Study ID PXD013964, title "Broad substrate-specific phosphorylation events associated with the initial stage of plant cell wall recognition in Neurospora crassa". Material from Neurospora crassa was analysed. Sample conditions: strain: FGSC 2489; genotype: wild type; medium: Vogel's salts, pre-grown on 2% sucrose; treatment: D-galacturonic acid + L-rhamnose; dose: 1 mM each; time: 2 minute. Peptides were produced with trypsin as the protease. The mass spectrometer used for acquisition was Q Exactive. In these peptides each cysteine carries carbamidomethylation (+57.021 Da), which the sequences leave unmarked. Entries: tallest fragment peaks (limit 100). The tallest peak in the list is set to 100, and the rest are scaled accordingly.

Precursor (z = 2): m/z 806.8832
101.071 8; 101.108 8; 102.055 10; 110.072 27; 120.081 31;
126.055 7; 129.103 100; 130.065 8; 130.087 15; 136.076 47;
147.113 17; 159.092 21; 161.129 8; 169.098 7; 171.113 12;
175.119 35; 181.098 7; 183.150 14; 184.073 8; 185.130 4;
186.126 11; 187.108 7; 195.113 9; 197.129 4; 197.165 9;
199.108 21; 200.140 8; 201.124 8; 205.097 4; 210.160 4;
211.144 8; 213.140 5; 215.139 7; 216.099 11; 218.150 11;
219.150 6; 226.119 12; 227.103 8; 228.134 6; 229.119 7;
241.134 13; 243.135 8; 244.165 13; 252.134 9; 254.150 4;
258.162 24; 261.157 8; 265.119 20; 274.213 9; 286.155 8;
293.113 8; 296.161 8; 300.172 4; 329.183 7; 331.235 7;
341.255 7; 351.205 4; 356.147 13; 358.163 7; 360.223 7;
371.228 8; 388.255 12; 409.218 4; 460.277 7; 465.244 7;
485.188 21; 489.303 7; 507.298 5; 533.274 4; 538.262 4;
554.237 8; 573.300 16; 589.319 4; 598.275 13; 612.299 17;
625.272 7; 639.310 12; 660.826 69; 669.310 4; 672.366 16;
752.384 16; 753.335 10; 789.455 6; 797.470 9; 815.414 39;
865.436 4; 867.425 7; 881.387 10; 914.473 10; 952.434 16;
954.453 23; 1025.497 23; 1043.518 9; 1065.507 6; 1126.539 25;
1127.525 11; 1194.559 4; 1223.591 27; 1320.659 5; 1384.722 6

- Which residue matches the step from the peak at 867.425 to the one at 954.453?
  The difference is 87.028, which corresponds to serine (S), residue mass 87.032.

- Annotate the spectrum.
  175.119 y1 +R | 409.218 y3 +SF | 538.262 y4 +E | 639.310 y5 +T | 867.425 y7 +DI | 954.453 y8 +S | 1025.497 y9 +A | 1126.539 y10 +T | 1223.591 y11 +P | 612.299 y11^2 | 660.826 y12^2 +P | 293.113 b2 +YE | 265.119 a2 | 296.161 internal-PPT | 102.055 imm(E) | 120.081 imm(F) | 136.076 imm(Y)

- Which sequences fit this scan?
  YEPPTASDITESFR, probability 90%

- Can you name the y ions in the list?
  y1, y3, y4, y5, y7, y8, y9, y10, y11 and y12.

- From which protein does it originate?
  AP-2 complex subunit alpha (NCU03440, Q1K5B2), residues 970 to 983.

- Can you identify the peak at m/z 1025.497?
  m/z 1025.497: y9, the last 9 residues (ASDITESFR), charge 1+.

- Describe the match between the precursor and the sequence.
  The calculated m/z equals 806.8781; accordingly, the error equals +6.3 ppm.